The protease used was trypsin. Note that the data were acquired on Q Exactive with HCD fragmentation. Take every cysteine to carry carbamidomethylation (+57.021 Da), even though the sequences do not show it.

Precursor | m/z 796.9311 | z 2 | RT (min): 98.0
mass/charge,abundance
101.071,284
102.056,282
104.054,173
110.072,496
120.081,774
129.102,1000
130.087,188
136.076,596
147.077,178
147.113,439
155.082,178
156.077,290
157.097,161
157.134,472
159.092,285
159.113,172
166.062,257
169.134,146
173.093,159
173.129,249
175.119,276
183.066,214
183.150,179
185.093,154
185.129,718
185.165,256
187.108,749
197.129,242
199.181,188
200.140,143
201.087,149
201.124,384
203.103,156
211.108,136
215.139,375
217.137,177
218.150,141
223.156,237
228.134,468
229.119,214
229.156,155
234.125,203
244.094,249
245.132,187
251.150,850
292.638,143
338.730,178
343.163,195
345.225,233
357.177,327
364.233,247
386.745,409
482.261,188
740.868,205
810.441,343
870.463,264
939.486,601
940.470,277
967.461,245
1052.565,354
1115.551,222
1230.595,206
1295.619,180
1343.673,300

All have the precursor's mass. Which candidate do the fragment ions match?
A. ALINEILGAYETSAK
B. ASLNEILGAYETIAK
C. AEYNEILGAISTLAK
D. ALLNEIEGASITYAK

D

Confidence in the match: 99%
Peak identities:
imm(E): 102.056
y1-H2O+: 129.102
y1-NH3+: 130.087
imm(Y): 136.076
y1+: 147.113
a2+: 157.134
b2+: 185.129
y2-H2O+: 200.140
y2-NH3+: 201.124
y2+: 218.150
int(LNE): 357.177
y4+: 482.261
y8+: 810.441
y9+: 939.486
y10+: 1052.565